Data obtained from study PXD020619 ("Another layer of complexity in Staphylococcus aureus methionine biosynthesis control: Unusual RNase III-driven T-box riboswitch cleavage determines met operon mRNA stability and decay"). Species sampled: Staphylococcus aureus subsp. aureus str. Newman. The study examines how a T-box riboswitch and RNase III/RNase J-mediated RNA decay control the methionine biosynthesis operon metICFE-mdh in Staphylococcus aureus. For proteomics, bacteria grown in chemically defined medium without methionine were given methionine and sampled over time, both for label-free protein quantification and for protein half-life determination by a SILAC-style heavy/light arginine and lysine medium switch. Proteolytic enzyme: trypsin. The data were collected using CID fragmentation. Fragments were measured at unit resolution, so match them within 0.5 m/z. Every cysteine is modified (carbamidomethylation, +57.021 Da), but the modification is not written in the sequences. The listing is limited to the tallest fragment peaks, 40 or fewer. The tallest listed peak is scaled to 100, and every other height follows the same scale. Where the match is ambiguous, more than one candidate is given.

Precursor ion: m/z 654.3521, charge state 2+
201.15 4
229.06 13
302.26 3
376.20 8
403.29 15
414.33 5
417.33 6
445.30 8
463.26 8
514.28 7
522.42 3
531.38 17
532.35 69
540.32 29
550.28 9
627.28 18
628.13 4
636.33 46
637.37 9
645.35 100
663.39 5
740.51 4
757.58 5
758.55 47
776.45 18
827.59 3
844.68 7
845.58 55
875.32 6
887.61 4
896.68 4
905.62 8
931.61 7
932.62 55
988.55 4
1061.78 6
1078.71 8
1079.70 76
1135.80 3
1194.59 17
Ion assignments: [(302.26, "y2+ +FK(+8.01)"), (403.29, "y3+ +T"), (532.35, "y4+ +E"), (758.55, "y6+ +IL"), (845.58, "y7+ +S"), (932.62, "y8+ +S"), (1079.70, "y9+ +F"), (540.32, "y9++"), (1194.59, "y10+ +D"), (229.06, "b2+ +ID"), (376.20, "b3+ +F"), (463.26, "b4+ +S"), (550.28, "b5+ +S"), (663.39, "b6+ +I"), (776.45, "b7+ +L"), (905.62, "b8+ +E"), (514.28, "y4-H2O+"), (627.28, "y5-H2O+"), (740.51, "y6-H2O+"), (827.59, "y7-H2O+"), (414.33, "y7-H2O++"), (1061.78, "y9-H2O+"), (531.38, "y9-H2O++"), (445.30, "b4-H2O+"), (887.61, "b8-H2O+"), (988.55, "b9-H2O+"), (1135.80, "b10-H2O+"), (201.15, "a2+"), (522.42, "a5+"), (628.13, "y5-H2O+ isotope")]
Peptide call: IDFSSILETFK(+8.01) - 0.99
Mods: a heavy SILAC label on K11
Molecular formula: C55[13C]6H94N10[15N]2O19
Explained intensity: 73%
Protein's organism: Staphylococcus aureus
Neutral mass: 1306.690 Da
Order taken from the database: F10-K11